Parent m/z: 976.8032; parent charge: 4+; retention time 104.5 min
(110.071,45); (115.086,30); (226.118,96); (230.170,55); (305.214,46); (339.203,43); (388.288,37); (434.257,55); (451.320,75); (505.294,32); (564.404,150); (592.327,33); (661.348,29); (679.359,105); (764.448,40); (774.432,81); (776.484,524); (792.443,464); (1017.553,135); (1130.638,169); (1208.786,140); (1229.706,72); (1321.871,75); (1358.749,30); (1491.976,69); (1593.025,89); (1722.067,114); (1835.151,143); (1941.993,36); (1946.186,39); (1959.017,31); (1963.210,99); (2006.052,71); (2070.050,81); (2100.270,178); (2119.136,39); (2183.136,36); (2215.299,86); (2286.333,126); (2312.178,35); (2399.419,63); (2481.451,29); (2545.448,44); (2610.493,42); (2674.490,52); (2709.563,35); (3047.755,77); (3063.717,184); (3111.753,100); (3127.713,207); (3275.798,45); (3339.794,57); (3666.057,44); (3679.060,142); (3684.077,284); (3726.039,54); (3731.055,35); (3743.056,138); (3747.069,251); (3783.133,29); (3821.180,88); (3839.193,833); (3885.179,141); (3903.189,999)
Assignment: [TMTpro]-EASSLPQLVEM[Oxidation]IADHQIETGLLK[TMTpro]PDLK[TMTpro]
Probability: 0.99
Close rivals: n/a
Molecular formula: C155[13C]21H294N36[15N]6O53S; Calculated mass: 3903.1849 Da; Precursor error: -0.3 ppm; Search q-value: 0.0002; Source protein: Electrogenic sodium bicarbonate cotransporter 1 (Slc4a4, Q9JI66); Position in protein: 175-201; Organism: Rattus norvegicus; Measured neutral mass: 3903.184 Da; Stretches of unproven order: P6-Q7, G20-L21, P24-D25
Marked peaks: 451.320 y1; 564.404 y2; 776.484 y4; 1208.786 y5; 1321.871 y6; 1491.976 y8; 1593.025 y9; 1722.067 y10; 1835.151 y11; 1963.210 y12; 2100.270 y13; 2215.299 y14; 2286.333 y15; 2399.419 y16; 434.257 b1; 505.294 b2; 592.327 b3; 679.359 b4; 792.443 b5; 1017.553 b7; 1130.638 b8; 1229.706 b9; 1358.749 b10; 1941.993 b15; 2070.050 b16; 2183.136 b17; 2312.178 b18; 1946.186 y12-NH3; 661.348 b4-H2O; 774.432 b5-H2O; 2006.052 b16-CH4SO; 2119.136 b17-CH4SO; 764.448 a5; 226.118 internal-PQ; 339.203 internal-LPQ; 110.071 imm H; 305.214 whole tag

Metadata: The sample material stems from Rattus norvegicus. Sample details: material: hippocampus; time: young adult (8 weeks old at start); tmt mix: ethanol gavage and water gavage rats; fraction: 5. Protease: trypsin. Spectra were acquired on Q Exactive HF.